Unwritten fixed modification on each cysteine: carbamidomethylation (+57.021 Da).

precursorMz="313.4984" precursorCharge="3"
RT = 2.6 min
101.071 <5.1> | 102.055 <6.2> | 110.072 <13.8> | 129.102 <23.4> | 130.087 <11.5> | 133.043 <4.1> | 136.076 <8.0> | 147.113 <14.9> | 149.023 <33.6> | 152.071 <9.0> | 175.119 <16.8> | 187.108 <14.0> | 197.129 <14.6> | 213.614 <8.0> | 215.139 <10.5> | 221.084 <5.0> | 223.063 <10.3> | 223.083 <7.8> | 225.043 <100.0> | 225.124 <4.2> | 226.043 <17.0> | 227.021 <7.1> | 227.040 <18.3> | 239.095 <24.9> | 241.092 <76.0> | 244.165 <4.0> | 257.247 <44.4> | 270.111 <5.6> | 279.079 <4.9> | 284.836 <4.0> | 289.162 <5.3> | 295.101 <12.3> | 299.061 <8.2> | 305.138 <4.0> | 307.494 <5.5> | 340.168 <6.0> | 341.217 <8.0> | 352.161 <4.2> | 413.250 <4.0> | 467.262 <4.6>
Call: QLEAAHNR (prob. 90%)
Formula: C38H63N15O13
Monoisotopic mass: 937.4730 Da
Error: +0.4 ppm
Backbone bonds with an ion: 3 of 7
Protein's organism: Marchantia polymorpha
Order not fixed by the main ion series: Q1-A5
Peaks accounted for:
175.12,y1
110.07,imm. H
213.61,y3^2+
102.06,imm. E
340.17,y6-H2O^2+
307.49,parent-H2O^3+
289.16,y2
101.07,a1
225.12,b2-NH3

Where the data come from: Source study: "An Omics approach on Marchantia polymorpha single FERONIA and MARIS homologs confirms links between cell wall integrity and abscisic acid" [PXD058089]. This one is from Marchantia polymorpha. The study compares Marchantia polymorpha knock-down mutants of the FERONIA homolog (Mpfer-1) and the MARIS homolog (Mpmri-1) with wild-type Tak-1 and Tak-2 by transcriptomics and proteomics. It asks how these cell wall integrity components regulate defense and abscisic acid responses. Sample conditions: run type: fraction series; material: thallus with rhizoids; pooled conditions: Tak-1, Tak-2, Mpfer-1, Mpmri-1; extract: strong cation exchange fractionation; fraction: SCX fraction 7. enzyme=trypsin. For these measurements the instrument was Q Exactive Plus and fragmentation was done by HCD.